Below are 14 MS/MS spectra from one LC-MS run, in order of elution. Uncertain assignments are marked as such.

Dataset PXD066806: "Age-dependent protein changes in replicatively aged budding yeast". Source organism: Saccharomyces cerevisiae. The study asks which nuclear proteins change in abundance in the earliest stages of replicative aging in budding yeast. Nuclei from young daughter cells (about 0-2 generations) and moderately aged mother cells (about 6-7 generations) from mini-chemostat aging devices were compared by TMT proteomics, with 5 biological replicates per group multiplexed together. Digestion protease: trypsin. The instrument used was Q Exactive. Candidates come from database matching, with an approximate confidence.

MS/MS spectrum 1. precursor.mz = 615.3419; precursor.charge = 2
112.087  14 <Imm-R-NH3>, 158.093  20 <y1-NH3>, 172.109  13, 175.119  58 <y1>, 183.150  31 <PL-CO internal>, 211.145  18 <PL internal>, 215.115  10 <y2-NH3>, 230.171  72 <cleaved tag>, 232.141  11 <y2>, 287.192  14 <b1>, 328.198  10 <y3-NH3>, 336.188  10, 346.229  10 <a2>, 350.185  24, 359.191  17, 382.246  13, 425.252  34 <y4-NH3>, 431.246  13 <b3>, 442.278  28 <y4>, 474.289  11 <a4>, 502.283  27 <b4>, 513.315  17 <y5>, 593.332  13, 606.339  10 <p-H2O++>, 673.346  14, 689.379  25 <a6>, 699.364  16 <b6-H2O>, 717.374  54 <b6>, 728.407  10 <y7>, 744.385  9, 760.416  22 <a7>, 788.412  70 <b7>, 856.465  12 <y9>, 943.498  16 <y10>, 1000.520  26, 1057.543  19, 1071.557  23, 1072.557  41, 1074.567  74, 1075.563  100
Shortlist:
- [+229.1629]-GSGANTAPLGR	secure, 99%
Modified residues: a TMT 6/10/11-plex tag on the N-terminus
Explained intensity: 62%
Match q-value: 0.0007
Neutral mass: 1228.669 Da

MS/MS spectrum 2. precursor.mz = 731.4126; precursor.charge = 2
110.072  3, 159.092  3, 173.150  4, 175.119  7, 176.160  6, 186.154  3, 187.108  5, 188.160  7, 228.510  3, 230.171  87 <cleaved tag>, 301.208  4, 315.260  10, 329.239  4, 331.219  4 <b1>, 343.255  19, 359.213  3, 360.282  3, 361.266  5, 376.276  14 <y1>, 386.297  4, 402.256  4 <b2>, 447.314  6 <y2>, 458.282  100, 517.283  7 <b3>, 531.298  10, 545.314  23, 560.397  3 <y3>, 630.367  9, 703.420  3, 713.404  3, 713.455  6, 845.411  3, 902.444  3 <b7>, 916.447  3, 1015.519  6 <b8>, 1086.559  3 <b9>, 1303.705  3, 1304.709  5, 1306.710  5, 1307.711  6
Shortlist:
- [+229.1629]-TADQGEALAK[+229.1629]	favoured, 80%
Neutral mass: 1460.811 Da

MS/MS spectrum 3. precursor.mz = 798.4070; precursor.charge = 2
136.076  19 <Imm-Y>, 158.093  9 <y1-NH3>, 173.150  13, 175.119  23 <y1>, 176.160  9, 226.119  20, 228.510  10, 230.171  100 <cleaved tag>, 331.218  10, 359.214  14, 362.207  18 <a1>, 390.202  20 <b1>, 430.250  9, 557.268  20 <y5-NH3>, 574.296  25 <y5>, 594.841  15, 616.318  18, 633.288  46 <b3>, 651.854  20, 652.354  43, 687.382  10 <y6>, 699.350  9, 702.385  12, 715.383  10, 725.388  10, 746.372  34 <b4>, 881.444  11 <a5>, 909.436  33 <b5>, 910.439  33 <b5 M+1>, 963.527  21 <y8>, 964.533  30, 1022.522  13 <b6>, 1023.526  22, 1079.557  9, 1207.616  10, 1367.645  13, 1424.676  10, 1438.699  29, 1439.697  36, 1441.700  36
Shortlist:
- [+229.1629]-C[+57.0215]QDLYLPQSSR	secure, 99%
Modified residues: a TMT 6/10/11-plex tag on the N-terminus and carbamidomethylation on C1
Explained intensity: 51%
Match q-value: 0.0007
Neutral mass: 1594.799 Da

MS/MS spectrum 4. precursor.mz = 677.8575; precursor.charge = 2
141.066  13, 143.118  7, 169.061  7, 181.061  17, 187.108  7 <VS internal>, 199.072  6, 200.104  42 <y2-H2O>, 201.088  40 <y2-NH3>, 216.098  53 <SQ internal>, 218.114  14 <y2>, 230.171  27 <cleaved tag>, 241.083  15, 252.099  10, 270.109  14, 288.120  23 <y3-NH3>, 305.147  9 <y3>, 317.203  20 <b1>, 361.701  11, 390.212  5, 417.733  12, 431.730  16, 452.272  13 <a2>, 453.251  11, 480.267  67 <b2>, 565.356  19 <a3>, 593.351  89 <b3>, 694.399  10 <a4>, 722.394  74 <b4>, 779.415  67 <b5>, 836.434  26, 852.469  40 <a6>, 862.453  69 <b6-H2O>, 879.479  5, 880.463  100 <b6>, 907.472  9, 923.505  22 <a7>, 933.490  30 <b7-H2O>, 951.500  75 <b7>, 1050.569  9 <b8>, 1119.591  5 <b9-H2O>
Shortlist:
- [+229.1629]-SYIEGTAVSQA	secure, 99%
Modified residues: a TMT 6/10/11-plex tag on the N-terminus
Explained intensity: 83%
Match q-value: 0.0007
Neutral mass: 1353.700 Da

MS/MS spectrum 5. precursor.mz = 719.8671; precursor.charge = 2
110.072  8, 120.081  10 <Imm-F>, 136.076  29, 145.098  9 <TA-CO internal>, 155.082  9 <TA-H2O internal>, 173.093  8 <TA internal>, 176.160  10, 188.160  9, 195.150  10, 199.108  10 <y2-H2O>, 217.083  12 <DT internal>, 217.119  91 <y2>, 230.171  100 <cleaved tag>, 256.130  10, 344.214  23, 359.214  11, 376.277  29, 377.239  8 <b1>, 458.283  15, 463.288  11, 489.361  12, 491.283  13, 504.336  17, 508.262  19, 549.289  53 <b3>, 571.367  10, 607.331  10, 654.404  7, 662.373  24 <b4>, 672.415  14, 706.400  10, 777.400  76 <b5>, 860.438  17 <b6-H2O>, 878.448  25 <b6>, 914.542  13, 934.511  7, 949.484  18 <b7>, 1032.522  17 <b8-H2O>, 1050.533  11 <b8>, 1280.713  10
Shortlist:
- [+229.1629]-FGDIDTATATPT	secure, 99%
Modified residues: a TMT 6/10/11-plex tag on the N-terminus
Explained intensity: 62%
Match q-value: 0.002
Neutral mass: 1437.720 Da

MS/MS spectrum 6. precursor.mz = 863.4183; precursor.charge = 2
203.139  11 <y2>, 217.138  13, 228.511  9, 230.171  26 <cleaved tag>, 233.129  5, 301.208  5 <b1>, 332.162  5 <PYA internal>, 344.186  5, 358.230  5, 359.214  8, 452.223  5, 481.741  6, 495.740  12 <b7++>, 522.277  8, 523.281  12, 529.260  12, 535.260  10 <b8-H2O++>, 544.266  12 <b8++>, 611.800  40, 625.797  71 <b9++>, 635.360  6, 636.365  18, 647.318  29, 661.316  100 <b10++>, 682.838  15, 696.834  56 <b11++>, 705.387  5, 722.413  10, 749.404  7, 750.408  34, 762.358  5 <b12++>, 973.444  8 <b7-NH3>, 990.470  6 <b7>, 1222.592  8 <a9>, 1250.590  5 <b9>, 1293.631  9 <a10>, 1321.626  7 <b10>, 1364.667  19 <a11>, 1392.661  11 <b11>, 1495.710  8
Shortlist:
- [+229.1629]-ADRDESSPYAAMLA	secure, 99%
Modified residues: a TMT 6/10/11-plex tag on the N-terminus
Explained intensity: 60%
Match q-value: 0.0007
Neutral mass: 1724.822 Da

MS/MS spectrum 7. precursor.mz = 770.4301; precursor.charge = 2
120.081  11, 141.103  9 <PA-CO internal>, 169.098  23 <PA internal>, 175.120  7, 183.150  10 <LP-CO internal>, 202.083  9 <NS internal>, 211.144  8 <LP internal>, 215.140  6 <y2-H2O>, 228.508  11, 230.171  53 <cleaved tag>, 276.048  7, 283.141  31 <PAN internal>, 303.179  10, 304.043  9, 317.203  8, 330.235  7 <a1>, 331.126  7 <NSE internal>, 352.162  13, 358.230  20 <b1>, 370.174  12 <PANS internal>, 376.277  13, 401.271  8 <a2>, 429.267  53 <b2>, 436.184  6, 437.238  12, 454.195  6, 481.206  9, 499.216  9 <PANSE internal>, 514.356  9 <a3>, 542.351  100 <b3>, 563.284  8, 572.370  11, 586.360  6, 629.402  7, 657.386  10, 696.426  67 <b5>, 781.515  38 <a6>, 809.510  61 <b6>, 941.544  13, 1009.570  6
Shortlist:
- [+229.1629]-QALPGIPANSELT	uncertain, 40%
Neutral mass: 1538.846 Da

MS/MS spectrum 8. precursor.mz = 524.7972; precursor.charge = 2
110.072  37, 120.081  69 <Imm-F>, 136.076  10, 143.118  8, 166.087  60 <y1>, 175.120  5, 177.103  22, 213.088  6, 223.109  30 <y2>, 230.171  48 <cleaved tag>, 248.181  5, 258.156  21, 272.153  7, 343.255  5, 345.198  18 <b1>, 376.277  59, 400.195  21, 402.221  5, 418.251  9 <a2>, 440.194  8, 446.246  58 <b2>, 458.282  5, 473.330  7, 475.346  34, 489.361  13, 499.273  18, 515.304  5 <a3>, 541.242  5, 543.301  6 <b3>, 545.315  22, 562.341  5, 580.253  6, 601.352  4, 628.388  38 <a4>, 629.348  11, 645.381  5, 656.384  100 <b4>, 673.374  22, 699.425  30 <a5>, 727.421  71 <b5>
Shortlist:
- [+229.1629]-DTPLAVGF	secure, 99%
Modified residues: a TMT 6/10/11-plex tag on the N-terminus
Explained intensity: 59%
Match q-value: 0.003
Neutral mass: 1047.580 Da

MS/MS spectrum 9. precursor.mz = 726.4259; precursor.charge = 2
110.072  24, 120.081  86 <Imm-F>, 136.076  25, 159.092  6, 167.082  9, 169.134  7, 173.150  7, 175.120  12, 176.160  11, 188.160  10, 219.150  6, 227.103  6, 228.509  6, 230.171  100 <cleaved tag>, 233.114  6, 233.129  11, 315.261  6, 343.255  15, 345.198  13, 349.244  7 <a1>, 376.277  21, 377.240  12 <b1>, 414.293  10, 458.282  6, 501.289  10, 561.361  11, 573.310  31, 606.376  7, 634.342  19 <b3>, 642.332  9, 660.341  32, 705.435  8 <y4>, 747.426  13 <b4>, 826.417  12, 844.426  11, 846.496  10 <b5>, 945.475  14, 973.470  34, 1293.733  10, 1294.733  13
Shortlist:
- [+229.1629]-FQEIVK[+229.1629]ET	favoured, 70%
Neutral mass: 1450.837 Da

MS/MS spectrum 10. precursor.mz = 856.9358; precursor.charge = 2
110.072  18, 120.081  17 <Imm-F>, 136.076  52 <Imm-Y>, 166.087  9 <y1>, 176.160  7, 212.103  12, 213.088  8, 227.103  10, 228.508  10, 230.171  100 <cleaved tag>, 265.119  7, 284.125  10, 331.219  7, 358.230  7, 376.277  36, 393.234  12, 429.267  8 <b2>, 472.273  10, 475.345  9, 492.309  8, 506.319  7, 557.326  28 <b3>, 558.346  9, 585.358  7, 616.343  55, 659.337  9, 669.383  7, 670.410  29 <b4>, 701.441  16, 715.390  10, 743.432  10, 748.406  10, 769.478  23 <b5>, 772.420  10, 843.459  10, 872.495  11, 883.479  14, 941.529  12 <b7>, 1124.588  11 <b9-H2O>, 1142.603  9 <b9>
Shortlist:
- [+229.1629]-AQQLVGDNSIEYF	secure, 99%
Modified residues: a TMT 6/10/11-plex tag on the N-terminus
Explained intensity: 45%
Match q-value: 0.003
Neutral mass: 1711.857 Da

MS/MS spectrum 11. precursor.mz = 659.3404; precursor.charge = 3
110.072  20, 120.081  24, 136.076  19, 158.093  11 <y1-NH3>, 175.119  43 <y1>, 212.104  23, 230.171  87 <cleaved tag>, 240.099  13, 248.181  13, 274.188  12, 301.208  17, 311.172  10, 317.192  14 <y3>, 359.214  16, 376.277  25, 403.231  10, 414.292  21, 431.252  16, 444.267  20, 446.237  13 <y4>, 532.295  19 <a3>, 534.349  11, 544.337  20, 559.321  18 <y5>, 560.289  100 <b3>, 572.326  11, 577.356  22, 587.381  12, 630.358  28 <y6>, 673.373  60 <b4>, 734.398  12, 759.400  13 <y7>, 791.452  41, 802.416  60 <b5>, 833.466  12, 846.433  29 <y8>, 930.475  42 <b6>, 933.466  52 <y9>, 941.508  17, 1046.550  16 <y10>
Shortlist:
- [+229.1629]-SNELEQLSSEALEAAR	secure, 99%
Modified residues: a TMT 6/10/11-plex tag on the N-terminus
Explained intensity: 59%
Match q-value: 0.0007
Neutral mass: 1974.999 Da

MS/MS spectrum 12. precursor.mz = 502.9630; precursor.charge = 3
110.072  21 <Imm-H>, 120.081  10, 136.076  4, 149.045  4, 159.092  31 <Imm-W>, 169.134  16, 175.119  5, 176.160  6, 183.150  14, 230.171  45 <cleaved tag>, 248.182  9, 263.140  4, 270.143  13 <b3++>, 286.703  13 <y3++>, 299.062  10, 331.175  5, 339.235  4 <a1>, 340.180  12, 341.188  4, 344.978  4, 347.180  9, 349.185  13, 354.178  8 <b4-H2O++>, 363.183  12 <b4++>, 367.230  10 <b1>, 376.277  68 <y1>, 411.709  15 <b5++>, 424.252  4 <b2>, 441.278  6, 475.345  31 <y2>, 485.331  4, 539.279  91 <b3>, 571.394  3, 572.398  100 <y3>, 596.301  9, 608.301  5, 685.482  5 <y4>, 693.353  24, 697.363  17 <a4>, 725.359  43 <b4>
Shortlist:
- [+229.1629]-HGDWPLPVK[+229.1629]	secure, 99%
Modified residues: a TMT 6/10/11-plex tag on the N-terminus and a TMT 6/10/11-plex tag on K9
Explained intensity: 75%
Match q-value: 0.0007
Neutral mass: 1505.867 Da

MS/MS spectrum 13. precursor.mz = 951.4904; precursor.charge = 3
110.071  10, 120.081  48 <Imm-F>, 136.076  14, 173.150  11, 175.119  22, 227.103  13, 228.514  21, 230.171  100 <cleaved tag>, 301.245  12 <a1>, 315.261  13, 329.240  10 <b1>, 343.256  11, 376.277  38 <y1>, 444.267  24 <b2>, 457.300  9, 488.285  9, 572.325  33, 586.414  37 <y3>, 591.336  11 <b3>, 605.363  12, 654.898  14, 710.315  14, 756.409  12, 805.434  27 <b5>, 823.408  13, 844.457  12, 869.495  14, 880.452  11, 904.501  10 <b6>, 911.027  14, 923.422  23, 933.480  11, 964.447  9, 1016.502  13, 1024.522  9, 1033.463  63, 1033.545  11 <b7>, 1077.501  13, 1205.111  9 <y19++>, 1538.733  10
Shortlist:
- [+229.1629]-VDFVDVEFPEENAGQPEIPLK[+229.1629] with a sodium ion in place of a proton (+21.982 Da); the site is not settled	uncertain, 40%
Neutral mass: 2851.449 Da

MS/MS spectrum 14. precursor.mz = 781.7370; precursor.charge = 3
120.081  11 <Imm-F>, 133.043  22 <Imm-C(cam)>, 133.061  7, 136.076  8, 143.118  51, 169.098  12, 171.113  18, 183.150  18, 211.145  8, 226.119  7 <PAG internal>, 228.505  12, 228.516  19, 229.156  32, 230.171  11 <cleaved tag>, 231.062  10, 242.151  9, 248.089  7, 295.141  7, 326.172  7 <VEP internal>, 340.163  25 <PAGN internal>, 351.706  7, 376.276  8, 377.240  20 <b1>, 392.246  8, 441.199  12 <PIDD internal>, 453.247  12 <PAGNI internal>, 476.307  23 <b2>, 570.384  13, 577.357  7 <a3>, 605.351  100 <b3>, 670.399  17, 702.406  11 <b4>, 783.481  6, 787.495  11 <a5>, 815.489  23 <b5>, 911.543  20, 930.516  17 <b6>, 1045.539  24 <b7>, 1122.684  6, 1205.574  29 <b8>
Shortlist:
- [+229.1629]-FVEPIDDC[+57.0215]PAGNIIGLVGID	probable, 90%
Modified residues: a TMT 6/10/11-plex tag on the N-terminus and carbamidomethylation on C8
Explained intensity: 55%
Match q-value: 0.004
Neutral mass: 2342.189 Da